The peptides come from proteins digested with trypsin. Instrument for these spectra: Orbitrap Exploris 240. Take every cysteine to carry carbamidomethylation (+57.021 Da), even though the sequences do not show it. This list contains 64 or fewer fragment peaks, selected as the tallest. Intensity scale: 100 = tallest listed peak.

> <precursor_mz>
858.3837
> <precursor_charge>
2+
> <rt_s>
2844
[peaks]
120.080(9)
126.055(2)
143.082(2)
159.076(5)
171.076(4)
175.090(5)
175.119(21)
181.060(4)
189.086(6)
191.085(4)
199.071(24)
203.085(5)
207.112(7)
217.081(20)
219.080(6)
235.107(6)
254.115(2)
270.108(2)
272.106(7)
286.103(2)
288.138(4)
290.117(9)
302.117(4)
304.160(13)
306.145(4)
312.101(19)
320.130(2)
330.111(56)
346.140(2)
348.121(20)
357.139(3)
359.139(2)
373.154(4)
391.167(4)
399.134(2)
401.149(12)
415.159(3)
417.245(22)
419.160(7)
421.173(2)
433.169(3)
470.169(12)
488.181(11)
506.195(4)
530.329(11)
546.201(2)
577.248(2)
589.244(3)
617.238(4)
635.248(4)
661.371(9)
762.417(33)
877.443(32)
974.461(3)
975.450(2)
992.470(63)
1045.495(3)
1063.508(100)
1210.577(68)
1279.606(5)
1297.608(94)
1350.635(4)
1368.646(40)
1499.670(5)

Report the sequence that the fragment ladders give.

The precursor ion at m/z 858.3837 carries charge 2+, so its neutral mass is 1714.753 Da.

y series | from C-terminus | start H2O + H+ (19.018):
y1 175.119: +156.101 = R
y2 304.160: +129.041 = E
y3 417.245: +113.085 = L/I
y4 530.329: +113.084 = L/I
y5 661.371: +131.042 = M
y6 762.417: +101.046 = T
y7 877.443: +115.026 = D
y8 992.470: +115.027 = D
y9 1063.508: +71.038 = A
y10 1210.577: +147.069 = F
y11 1297.608: +87.031 = S
y12 1368.646: +71.038 = A
Last y -> MH+ (whole peptide): 347.11 = residues left unassigned

We read the b series from the N-terminus, starting from a proton (1.007):
b2 217.081: +216.074 = a mass that would fit D + T, or E + S
b3 348.121: +131.040 = M
b4 419.160: +71.039 = A
b5 506.195: +87.035 = S

So far the sequence reads <216.074>MASFADDTMLLER, with masses in place of the unread parts. Each L may be isoleucine.

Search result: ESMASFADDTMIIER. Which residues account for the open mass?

The gap of 216.074 is ES, calculated 216.075.
The peptide's calculated mass is 1714.754 Da.

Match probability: 0.99
Peak annotations:
imm F	120.08
internal-AS	159.08
internal-MA-CO	175.09
y1	175.12
a2	189.09
internal-SM-CO	191.09
b2-H2O	199.07
internal-MA	203.09
internal-SF-CO	207.11
b2	217.08
internal-SM	219.08
internal-SF	235.11
internal-SMA-H2O	272.11
internal-SMA	290.12
y2	304.16
internal-ASF	306.15
a3	320.13
b3-H2O	330.11
b3	348.12
a4	391.17
b4-H2O	401.15
y3	417.25
b4	419.16
internal-SFAD	421.17
b5-H2O	488.18
b5	506.20
y4	530.33
b6-H2O	635.25
y5	661.37
y6	762.42
y7	877.44
y8-H2O	974.46
y8-NH3	975.45
y8	992.47
y9-H2O	1045.50
y9	1063.51
y10	1210.58
y11-H2O	1279.61
y11	1297.61
y12-H2O	1350.64
y12	1368.65